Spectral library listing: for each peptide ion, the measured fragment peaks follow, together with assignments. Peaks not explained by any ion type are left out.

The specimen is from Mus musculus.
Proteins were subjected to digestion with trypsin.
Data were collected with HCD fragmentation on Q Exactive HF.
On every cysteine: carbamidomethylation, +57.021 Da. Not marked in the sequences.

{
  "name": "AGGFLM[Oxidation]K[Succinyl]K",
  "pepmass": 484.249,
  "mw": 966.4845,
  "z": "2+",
  "mzs": [101.071,104.053,120.081,129.066,129.102,130.086,147.113,158.092,186.087,318.178,375.223,458.260,522.258,571.343,832.452,839.427],
  "intensities": [0.451,0.060,1.000,0.265,0.691,0.400,0.583,0.062,0.110,0.074,0.251,0.103,0.247,0.149,0.069,0.071],
  "annotation": ["a2","imm M","imm F","b2","y1-H2O","y1-NH3","y1","a3","b3","y4²⁺","y2","y3-CH4SO","y3","y4-CH4SO","y7-CH4SO","y6"]
}
Conf.: firm